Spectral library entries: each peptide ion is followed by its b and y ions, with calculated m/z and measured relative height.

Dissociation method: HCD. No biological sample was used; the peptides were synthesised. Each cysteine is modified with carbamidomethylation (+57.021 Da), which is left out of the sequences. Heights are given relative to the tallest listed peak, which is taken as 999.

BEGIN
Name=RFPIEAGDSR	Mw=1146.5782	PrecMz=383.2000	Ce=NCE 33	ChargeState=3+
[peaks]
175.119 297 [y1]
201.118 61 [b3^2]
253.122 17 [y5^2]
262.151 923 [y2]
304.177 999 [b2]
322.182 36 [b5^2]
377.178 69 [y3]
401.230 43 [b3]
434.199 269 [y4]
487.241 12 [b9^2]
505.237 305 [y5]
514.314 365 [b4]
634.279 155 [y6]
643.356 194 [b5]
END

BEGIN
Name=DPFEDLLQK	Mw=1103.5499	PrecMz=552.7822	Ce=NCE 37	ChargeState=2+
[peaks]
147.113 581 [y1]
213.087 999 [b2]
275.171 889 [y2]
360.155 364 [b3]
388.255 668 [y3]
446.742 21 [y7^2]
489.198 465 [b4]
495.269 258 [y8^2]
501.340 522 [y4]
604.225 261 [b5]
616.366 679 [y5]
717.309 211 [b6]
745.409 888 [y6]
830.393 36 [b7]
892.477 824 [y7]
989.530 28 [y8]
END

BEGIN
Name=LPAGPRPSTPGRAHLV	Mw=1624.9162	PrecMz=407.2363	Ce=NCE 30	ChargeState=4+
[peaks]
118.086 141 [y1]
211.144 95 [b2]
231.170 266 [y2]
282.181 11 [b3]
339.203 6 [b4]
345.530 6 [y10^3]
368.229 17 [y3]
375.224 245 [y7^2]
425.748 11 [y8^2]
429.914 26 [y12^3]
439.266 12 [y4]
448.921 221 [y13^3]
465.925 248 [b14^3]
472.600 670 [y14^3]
504.951 999 [y15^3]
516.285 7 [b11^2]
517.791 35 [y10^2]
595.841 10 [y11^2]
644.368 106 [y12^2]
652.389 49 [y6]
672.878 688 [y13^2]
698.384 136 [b14^2]
708.397 998 [y14^2]
749.442 220 [y7]
850.489 7 [y8]
937.521 6 [y9]
1031.563 9 [b11]
1034.574 34 [y10]
END

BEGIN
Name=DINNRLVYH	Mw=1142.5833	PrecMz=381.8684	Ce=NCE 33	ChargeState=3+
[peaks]
156.077 999 [y1]
209.608 1 [y3^2]
229.118 33 [b2]
307.156 3 [b5^2]
319.140 169 [y2]
344.200 11 [y5^2]
401.222 52 [y6^2]
418.208 22 [y3]
458.243 205 [y7^2]
514.785 6 [y8^2]
531.293 10 [y4]
613.305 4 [b5]
687.394 4 [y5]
801.437 5 [y6]
END

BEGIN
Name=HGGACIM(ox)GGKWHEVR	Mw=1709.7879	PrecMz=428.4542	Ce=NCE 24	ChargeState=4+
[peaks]
175.119 45 [y1]
195.088 44 [b2]
242.092 104 [b5^2]
252.109 14 [b3]
270.648 15 [y4^2]
274.187 116 [y2]
298.634 75 [b6^2]
323.146 130 [b4]
323.507 33 [y8^3]
363.688 16 [y5^2]
372.152 79 [b7^2]
372.519 100 [y9^3]
403.230 107 [y3]
410.213 116 [y10^3]
427.735 12 [y6^2]
456.246 82 [y7^2]
463.557 16 [y11^3]
483.177 779 [b5]
484.757 971 [y8^2]
506.243 12 [y13^3]
525.250 69 [y14^3]
540.289 126 [y4]
558.274 999 [y9^2]
596.261 320 [b6]
614.816 123 [y10^2]
726.368 119 [y5]
END

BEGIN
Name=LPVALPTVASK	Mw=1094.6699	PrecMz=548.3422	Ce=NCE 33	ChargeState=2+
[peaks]
147.113 114 [y1]
211.144 432 [b2]
234.145 111 [y2]
305.182 116 [y3]
310.213 116 [b3]
358.221 28 [y7^2]
381.250 363 [b4]
404.250 39 [y4]
491.800 999 [y10^2]
494.334 65 [b5]
505.298 26 [y5]
602.351 946 [y6]
715.435 311 [y7]
786.472 978 [y8]
885.540 481 [y9]
982.593 102 [y10]
END

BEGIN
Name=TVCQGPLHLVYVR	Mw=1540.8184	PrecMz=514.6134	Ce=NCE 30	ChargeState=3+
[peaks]
175.119 68 [y1]
201.123 149 [b2]
274.187 26 [y2]
361.154 24 [b3]
393.735 87 [y6^2]
437.251 96 [y3]
450.277 7 [y7^2]
498.803 68 [y8^2]
527.314 332 [y9^2]
536.319 120 [y4]
591.343 37 [y10^2]
649.403 179 [y5]
671.358 999 [y11^2]
720.893 54 [y12^2]
786.462 127 [y6]
899.546 25 [y7]
996.599 95 [y8]
1053.620 173 [y9]
END

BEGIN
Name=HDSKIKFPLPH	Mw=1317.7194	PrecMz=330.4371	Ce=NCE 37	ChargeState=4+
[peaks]
156.077 999 [y1]
232.137 63 [y4^2]
234.614 10 [b4^2]
253.093 699 [b2]
253.130 732 [y2]
291.156 15 [b5^2]
327.208 33 [y8^3]
340.125 80 [b3]
355.203 65 [b6^2]
366.214 42 [y3]
428.737 49 [b7^2]
463.266 41 [y4]
468.220 84 [b4]
581.304 37 [b5]
610.335 11 [y5]
709.399 8 [b6]
END

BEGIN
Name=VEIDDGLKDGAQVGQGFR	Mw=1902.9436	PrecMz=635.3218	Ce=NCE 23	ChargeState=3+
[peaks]
175.119 16 [y1]
229.118 703 [b2]
254.137 4 [y4^2]
282.648 9 [y5^2]
322.187 7 [y2]
332.182 42 [y6^2]
342.202 97 [b3]
379.209 45 [y3]
396.212 39 [y7^2]
431.730 6 [y8^2]
457.229 29 [b4]
493.245 11 [b9^2]
507.267 52 [y4]
521.756 14 [b10^2]
557.275 23 [b11^2]
564.289 384 [y5]
572.256 38 [b5]
581.802 73 [y11^2]
621.304 178 [b12^2]
638.344 41 [y12^2]
663.357 183 [y6]
666.855 160 [y13^2]
670.838 61 [b13^2]
699.349 16 [b14^2]
724.368 181 [y14^2]
742.362 30 [b7]
763.378 10 [b15^2]
781.882 478 [y15^2]
791.416 52 [y7]
838.424 999 [y16^2]
902.945 147 [y17^2]
919.474 12 [y9]
985.484 7 [b9]
1034.501 10 [y10]
1113.542 37 [b11]
1241.601 31 [b12]
END

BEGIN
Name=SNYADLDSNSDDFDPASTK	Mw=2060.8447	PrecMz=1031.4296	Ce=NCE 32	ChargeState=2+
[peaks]
147.113 35 [y1]
202.082 471 [b2]
248.160 57 [y2]
335.193 141 [y3]
365.146 266 [b3]
406.230 38 [y4]
436.183 58 [b4]
503.282 999 [y5]
551.210 85 [b5]
618.309 109 [y6]
664.294 33 [b6]
765.378 84 [y7]
779.321 17 [b7]
866.353 6 [b8]
880.405 82 [y8]
995.432 70 [y9]
1067.428 3 [b10]
1082.464 111 [y10]
1196.507 73 [y11]
1283.539 169 [y12]
1398.566 179 [y13]
1511.650 62 [y14]
1626.677 71 [y15]
1697.714 34 [y16]
END